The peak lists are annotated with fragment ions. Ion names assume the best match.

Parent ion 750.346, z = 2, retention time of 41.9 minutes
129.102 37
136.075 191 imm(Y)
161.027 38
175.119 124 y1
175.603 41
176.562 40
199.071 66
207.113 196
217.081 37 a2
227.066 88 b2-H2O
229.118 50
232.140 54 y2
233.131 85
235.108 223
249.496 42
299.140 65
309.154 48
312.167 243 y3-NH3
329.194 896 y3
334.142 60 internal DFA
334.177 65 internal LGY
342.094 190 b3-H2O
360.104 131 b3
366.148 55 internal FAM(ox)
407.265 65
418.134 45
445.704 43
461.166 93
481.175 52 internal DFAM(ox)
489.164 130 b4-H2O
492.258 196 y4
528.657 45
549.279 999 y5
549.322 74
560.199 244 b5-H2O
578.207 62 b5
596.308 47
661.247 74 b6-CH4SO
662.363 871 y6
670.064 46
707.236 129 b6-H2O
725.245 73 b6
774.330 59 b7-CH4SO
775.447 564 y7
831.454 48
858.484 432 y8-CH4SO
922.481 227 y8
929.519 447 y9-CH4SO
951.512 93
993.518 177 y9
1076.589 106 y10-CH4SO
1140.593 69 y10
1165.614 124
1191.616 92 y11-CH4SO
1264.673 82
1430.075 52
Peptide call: EN(deam)DFAM(ox)ILGYPGR
Probability correct: 98%
Modifications: deamidation on N2 and oxidation on M6
Chemical formula: C66H98N16O22S
Calculated mass: 1498.6762 Da
Backbone bonds with an ion: 10 of 12
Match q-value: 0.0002
Organism: Flavobacterium johnsoniae
Neutral mass: 1498.677 Da
Residues the ladder does not order: E1-D3

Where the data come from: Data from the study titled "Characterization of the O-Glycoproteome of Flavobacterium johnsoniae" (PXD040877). Source species: Flavobacterium johnsoniae UW101. Conditions of this sample: strain: UW101; extract: SDS-PAGE gel bands, trypsin digest. Protease used: trypsin. The experiment used Orbitrap Fusion Lumos as its mass spectrometer.